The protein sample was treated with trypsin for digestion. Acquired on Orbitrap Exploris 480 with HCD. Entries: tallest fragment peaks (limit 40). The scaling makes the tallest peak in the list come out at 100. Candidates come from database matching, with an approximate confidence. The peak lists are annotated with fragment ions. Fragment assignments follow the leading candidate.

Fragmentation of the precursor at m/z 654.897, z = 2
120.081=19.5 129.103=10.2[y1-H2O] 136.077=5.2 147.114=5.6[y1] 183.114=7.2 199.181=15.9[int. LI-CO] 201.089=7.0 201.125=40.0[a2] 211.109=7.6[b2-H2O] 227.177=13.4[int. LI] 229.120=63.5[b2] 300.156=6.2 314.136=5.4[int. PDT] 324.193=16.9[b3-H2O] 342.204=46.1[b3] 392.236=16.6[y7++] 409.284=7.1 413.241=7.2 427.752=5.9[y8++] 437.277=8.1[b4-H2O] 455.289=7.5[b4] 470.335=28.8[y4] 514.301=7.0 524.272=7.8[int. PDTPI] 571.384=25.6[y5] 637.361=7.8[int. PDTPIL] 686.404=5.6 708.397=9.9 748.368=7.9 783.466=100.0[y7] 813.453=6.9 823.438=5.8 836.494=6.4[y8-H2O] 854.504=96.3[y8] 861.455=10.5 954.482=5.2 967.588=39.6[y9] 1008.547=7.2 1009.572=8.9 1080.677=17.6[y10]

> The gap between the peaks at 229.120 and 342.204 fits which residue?
The gap equals 113.084 and corresponds to leucine or isoleucine (L/I), which has a residue mass of 113.084.

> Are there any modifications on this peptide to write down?
No, there is none to report.

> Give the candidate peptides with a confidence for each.
EVLIAPDTPILK [firm]
Probably co-isolated: FDRDLTLFMDYKAAQK, 3+, precursor 654.67. Ions: 748.368: b6 | 823.438: y7 | 861.455: b7 | 954.482: y8